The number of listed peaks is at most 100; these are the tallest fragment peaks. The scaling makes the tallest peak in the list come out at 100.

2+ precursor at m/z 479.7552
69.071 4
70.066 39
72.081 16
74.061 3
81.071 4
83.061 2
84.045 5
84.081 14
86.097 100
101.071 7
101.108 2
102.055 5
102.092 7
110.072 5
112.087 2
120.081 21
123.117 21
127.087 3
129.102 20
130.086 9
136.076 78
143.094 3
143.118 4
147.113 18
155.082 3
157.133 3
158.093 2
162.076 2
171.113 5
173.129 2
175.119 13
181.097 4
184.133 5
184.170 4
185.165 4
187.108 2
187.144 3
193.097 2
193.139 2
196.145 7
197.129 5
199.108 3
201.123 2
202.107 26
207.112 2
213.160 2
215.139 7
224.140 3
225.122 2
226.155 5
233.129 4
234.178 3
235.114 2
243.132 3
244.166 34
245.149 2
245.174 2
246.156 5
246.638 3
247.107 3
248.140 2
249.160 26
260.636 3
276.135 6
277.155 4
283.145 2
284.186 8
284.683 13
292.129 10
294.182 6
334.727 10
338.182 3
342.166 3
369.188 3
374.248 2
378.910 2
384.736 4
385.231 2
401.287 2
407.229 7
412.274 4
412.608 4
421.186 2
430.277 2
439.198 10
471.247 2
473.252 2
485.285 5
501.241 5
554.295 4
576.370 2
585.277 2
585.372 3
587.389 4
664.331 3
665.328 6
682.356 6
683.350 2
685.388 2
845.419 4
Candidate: IYQFYPK
ID confidence: 99%
Monoisotopic mass: 957.4960 Da | Backbone bonds with an ion: 6 of 6 | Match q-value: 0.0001 | Protein: Myosin light chain kinase (MLCK) (CAMK, D8LEF0) | Protein positions: 111-117 | Organism: Ectocarpus siliculosus | Neutral mass: 957.496 Da | Order taken from the database: none
Fragment matches: 70.066 is immonium P, 84.045 is immonium Q-NH3, 84.081 is immonium K-NH3, 86.097 is immonium L/I, 101.071 is immonium Q, 101.108 is immonium K, 120.081 is immonium F, 129.102 is y(1)-H2O, 130.086 is y(1)-NH3, 136.076 is immonium Y, 147.113 is y(1), 226.155 is y(2)-H2O, 244.166 is y(2), 248.140 is int QF-CO, 249.160 is a(2), 276.135 is int QF, 277.155 is b(2), 292.129 is int YQ, 407.229 is y(3), 439.198 is int YQF, 471.247 is parent-NH3^2+, 554.295 is y(4), 665.328 is y(5)-NH3, 682.356 is y(5), 845.419 is y(6)

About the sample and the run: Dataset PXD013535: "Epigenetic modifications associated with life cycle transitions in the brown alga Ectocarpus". The sample derives from Ectocarpus siliculosus. Conditions of this sample: strain: Ec32; material: histones from isolated nuclei; extract: acid-extracted histones, SDS-PAGE gel band, protease digest. Peptides were produced with trypsin as the protease. MS2 spectra: HCD, acquired on Q Exactive HF-X.